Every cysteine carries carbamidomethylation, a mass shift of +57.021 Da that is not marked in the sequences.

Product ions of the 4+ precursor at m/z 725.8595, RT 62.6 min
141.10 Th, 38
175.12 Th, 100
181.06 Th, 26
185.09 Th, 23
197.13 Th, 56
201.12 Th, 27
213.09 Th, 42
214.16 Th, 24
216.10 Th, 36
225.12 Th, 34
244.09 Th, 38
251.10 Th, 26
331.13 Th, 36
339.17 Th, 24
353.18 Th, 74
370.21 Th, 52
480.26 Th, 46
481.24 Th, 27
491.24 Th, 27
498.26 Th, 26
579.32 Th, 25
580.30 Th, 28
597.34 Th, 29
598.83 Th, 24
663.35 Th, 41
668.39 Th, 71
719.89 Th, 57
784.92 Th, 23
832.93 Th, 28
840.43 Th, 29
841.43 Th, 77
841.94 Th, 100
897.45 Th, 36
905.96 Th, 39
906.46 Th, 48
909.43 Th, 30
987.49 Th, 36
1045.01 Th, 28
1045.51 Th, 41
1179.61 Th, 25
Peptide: QLQQVSQDYENEIESLRGDAFFKR (99%)
Chemical formula: C126H194N36O43
Mass error: -0.4 ppm
Source protein: Uncharacterized protein (MMYC01_209311, A0A175VU27)
Residues: 586-609
Protein's organism: Madurella mycetomatis
Measured neutral mass: 2899.409 Da
Order taken from the database: Q1-Q3, S6-Q7, N11-E12, S15-R17, G18-D19, A20-K23
Peak labels:
141.10 Th, 38 = ?
175.12 Th, 100 = y1
181.06 Th, 26 = ?
185.09 Th, 23 = ?
197.13 Th, 56 = ?
201.12 Th, 27 = SL internal
213.09 Th, 42 = ?
214.16 Th, 24 = a2
216.10 Th, 36 = SQ internal
225.12 Th, 34 = b2-NH3
244.09 Th, 38 = QD internal
251.10 Th, 26 = ?
331.13 Th, 36 = SQD internal
339.17 Th, 24 = ?
353.18 Th, 74 = b3-NH3
370.21 Th, 52 = b3
480.26 Th, 46 = b4-H2O
481.24 Th, 27 = b4-NH3
491.24 Th, 27 = ?
498.26 Th, 26 = b4
579.32 Th, 25 = b5-H2O
580.30 Th, 28 = b5-NH3
597.34 Th, 29 = b5
598.83 Th, 24 = y10++
663.35 Th, 41 = y11++
668.39 Th, 71 = y5
719.89 Th, 57 = y12++
784.92 Th, 23 = ?
832.93 Th, 28 = y14-NH3++
840.43 Th, 29 = y7
841.43 Th, 77 = y14++
841.94 Th, 100 = y14++ isotope
897.45 Th, 36 = y15-NH3++
905.96 Th, 39 = y15++
906.46 Th, 48 = y15++ isotope
909.43 Th, 30 = b23+++
987.49 Th, 36 = y16++
1045.01 Th, 28 = y17++
1045.51 Th, 41 = y17++ isotope
1179.61 Th, 25 = ?

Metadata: The sample under study is from Madurella mycetomatis. The sample: strain: MM55; material: mycelia; treatment: iron limitation; time: 7 days; medium: iron-deplete yeast nitrogen base with glucose and glutamine, pH 6.5; extract: SDS lysate, FASP tryptic digest. Digest: trypsin. Instrument: Q Exactive (fragmentation by HCD).